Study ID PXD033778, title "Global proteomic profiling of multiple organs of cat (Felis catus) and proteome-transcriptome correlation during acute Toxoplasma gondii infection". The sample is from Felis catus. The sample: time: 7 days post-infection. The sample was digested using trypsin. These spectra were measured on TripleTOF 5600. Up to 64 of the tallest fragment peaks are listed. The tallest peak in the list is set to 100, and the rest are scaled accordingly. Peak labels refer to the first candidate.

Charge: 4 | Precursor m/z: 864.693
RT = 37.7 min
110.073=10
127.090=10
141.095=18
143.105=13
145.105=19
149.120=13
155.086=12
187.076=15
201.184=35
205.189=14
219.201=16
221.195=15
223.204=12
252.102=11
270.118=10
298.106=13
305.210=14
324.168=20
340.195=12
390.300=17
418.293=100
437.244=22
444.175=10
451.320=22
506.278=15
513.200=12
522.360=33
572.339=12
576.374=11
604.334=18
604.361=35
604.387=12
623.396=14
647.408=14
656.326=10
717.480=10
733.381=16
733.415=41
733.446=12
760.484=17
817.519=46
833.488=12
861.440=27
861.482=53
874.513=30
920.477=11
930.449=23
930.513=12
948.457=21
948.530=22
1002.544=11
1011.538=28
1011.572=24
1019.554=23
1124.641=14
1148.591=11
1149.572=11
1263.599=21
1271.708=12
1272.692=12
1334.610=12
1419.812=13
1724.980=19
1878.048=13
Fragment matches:
ion	m/z
y1 +K(itraq8)	451.320
y2 +A	522.360
y3 +T	623.396
y6 +GGH	874.513
y7 +H	1011.572
y7++	506.278
y8 +I	1124.641
y9 +F	1271.708
y15	1878.048
b1 +(itraq8)-I	418.293
b3 +GE	604.361
b4 +E	733.415
b8	1148.591
b9 +D	1263.599
y15-H2O++	930.513
a1	390.300
a3	576.374
int GEEQ	444.175
immonium H	110.073
whole tag	305.210
Suggested sequence: (itraq8)-IGEEQSAEDAEDGPPELLFIHGGHTAK(itraq8) (high)
Formula: C137[13C]14H235N39[15N]2O51
Share of listed intensity explained: 38%
Backbone bonds with an ion: 13 of 26
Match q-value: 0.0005
Protein: Histone-binding protein RBBP4-like N-terminal domain-containing protein (RBBP7, A0ABI7W2K5)
Organism: Felis catus